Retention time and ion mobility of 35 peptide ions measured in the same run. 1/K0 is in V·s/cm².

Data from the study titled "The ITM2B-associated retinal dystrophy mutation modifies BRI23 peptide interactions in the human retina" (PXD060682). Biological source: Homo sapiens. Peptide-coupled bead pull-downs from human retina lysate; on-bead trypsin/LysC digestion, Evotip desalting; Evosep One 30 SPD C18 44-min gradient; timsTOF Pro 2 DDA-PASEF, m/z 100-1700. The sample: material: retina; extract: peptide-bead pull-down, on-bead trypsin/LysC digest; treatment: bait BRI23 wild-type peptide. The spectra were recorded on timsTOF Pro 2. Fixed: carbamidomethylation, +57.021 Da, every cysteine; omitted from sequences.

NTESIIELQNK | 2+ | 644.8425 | 21.5 min | 0.958
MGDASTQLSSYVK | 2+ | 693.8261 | 23.2 min | 0.998
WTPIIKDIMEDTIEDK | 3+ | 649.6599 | 41.5 min | 0.868
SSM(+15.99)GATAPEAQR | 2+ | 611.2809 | 5.9 min | 0.873
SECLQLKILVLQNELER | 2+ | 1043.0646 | 41.2 min | 1.225
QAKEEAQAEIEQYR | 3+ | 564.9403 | 15.1 min | 0.827
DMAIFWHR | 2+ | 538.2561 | 31.4 min | 0.865
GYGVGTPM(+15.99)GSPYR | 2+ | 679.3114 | 22.3 min | 0.956
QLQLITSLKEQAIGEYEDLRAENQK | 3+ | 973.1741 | 39.8 min | 1.177
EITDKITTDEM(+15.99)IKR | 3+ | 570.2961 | 18.6 min | 0.842
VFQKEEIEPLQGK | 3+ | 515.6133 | 18.2 min | 0.847
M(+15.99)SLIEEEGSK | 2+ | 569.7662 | 17.3 min | 0.880
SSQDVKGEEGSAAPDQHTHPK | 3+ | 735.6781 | 5.6 min | 0.951
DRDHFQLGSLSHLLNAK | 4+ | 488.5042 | 33.6 min | 0.836
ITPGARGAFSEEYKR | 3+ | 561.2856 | 17.0 min | 0.851
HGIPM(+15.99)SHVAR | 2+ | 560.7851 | 5.9 min | 0.891
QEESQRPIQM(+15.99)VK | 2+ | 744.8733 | 7.5 min | 1.040
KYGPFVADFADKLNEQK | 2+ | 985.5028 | 30.8 min | 1.185
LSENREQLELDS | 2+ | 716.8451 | 17.3 min | 0.989
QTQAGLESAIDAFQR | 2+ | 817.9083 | 33.7 min | 1.076
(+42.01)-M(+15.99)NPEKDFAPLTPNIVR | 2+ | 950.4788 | 34.0 min | 1.165
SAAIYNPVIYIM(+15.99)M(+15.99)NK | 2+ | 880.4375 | 36.3 min | 1.117
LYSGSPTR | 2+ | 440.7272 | 15.3 min | 0.796
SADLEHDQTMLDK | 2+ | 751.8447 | 14.9 min | 1.044
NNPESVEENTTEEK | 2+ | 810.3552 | 8.5 min | 1.028
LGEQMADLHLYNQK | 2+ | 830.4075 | 25.7 min | 1.114
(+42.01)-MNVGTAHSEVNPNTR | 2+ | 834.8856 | 16.1 min | 1.115
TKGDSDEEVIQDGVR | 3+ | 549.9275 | 13.3 min | 0.835
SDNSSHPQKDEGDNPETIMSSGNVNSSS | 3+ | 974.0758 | 16.7 min | 0.991
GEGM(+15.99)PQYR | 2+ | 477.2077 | 11.2 min | 0.804
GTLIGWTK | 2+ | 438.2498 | 24.5 min | 0.796
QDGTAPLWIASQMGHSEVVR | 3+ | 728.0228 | 34.8 min | 1.026
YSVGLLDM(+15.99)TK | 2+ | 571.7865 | 31.5 min | 0.895
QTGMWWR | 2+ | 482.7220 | 26.8 min | 0.820
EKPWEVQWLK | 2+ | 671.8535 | 32.6 min | 0.970